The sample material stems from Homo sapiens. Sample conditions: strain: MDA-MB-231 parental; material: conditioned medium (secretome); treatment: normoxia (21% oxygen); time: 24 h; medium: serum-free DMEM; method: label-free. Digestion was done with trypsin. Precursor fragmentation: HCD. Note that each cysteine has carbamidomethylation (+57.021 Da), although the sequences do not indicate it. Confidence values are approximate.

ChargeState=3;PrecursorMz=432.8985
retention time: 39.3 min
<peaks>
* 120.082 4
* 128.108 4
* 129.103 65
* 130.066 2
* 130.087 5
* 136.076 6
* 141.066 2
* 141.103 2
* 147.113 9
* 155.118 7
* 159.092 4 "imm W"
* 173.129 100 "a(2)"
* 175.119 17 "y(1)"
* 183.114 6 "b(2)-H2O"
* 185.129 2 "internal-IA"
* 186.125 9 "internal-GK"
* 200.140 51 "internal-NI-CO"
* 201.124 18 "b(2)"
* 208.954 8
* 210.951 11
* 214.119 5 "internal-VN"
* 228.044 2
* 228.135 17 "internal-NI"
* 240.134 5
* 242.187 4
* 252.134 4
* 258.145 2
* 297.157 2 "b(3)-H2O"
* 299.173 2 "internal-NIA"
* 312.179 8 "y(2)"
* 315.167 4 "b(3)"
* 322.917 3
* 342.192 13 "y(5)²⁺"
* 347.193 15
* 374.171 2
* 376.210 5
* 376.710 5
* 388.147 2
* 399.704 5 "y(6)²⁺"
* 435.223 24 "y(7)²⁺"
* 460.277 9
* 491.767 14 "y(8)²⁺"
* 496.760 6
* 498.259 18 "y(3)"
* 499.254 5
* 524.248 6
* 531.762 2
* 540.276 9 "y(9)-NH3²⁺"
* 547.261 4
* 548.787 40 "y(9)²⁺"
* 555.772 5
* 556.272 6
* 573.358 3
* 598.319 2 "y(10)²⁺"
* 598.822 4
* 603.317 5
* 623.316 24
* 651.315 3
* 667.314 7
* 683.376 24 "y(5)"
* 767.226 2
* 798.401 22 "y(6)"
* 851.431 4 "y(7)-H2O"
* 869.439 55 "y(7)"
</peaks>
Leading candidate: TVNIADGKWHR
Probability: 99%
Modifications: none; Formula: C57H89N19O16; Precursor mass error: +0.2 ppm; Intensity explained: 64%; Order not shown by the fragments: G7-K8